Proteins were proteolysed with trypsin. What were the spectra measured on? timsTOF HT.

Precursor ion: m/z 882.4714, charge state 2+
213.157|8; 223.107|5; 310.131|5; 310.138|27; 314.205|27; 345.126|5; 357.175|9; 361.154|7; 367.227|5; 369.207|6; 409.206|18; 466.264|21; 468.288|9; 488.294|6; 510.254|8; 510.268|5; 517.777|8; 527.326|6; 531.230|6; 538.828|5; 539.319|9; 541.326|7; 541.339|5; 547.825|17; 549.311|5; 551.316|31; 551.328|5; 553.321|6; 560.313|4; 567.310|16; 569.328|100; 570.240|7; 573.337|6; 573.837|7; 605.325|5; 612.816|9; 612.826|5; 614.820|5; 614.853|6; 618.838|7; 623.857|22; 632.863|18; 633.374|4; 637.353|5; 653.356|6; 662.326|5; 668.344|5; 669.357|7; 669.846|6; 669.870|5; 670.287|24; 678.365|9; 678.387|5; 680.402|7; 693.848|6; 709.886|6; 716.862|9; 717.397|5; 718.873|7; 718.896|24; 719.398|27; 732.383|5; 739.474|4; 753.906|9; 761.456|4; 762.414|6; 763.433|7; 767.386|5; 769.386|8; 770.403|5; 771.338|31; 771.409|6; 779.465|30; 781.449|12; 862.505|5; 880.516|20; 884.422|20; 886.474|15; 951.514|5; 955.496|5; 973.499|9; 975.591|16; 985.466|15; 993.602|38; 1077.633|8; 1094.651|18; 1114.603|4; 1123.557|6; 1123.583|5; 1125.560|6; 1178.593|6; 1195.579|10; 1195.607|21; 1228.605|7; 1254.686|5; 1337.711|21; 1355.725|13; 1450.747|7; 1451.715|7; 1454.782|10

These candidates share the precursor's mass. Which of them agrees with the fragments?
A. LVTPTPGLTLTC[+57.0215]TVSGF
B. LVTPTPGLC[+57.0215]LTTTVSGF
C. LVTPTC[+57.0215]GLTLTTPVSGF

LVTPTPGLTLTC[+57.0215]TVSGF, candidate A. Matching the b and y ions to the spectrum gives 18 for A, 12 for B and 8 for C.

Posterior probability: 95%
Explained peaks: 993.602 b10, 771.338 y7, 779.465 b8, 314.205 b3, 310.138 y3, 670.287 y6, 1337.711 b13-H2O, 466.264 int PTPGL, 884.422 y8, 880.516 b9, 1094.651 b11, 409.206 y4, 567.310 int PTPGLT, 975.591 b10-H2O, 985.466 y9, 1355.725 b13, 1454.782 b14, 510.254 y5, 213.157 b2, 361.154 int C[+57.0215]TV, 1450.747 y14, 862.505 b9-H2O, 1254.686 b12, 223.107 y2, 761.456 b8-H2O